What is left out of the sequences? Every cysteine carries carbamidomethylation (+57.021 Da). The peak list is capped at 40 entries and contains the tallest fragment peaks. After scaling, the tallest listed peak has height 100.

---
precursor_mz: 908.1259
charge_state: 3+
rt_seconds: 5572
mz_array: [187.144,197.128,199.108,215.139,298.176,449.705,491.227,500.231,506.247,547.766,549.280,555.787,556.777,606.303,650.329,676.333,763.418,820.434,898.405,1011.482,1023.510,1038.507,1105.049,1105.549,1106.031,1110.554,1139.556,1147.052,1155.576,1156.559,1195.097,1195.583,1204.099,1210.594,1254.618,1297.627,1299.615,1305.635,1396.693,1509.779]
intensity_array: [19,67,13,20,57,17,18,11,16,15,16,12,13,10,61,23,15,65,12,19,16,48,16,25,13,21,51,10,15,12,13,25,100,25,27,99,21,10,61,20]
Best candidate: LTTPTYGDLNHLVSATMSGITTCLR
Confidence: firm, 99%
Molecular formula: C116H192N32O39S2
Explained intensity: 78%
Observed mass: 2721.356 Da
Residues whose order the peaks leave open: L1-T2, G7-H11, M17-S18, T22-R25
Peaks accounted for: 187.144 is a2 | 197.128 is b2-H2O | 199.108 is internal-TP | 215.139 is b2 | 298.176 is b3-H2O | 549.280 is y4 | 650.329 is y5 | 763.418 is y6 | 820.434 is y7 | 1023.510 is y19^2+ | 1038.507 is y9 | 1105.049 is y20^2+ | 1105.549 is y20^2+ isotope | 1139.556 is y10 | 1147.052 is y21-NH3^2+ | 1155.576 is y21^2+ | 1195.097 is y22-H2O^2+ | 1195.583 is b11-H2O | 1204.099 is y22^2+ | 1210.594 is y11 | 1254.618 is y23^2+ | 1297.627 is y12 | 1396.693 is y13 | 1509.779 is y14

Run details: The proteins underwent trypsin digestion. Which instrument and fragmentation? Q Exactive HF-X and HCD.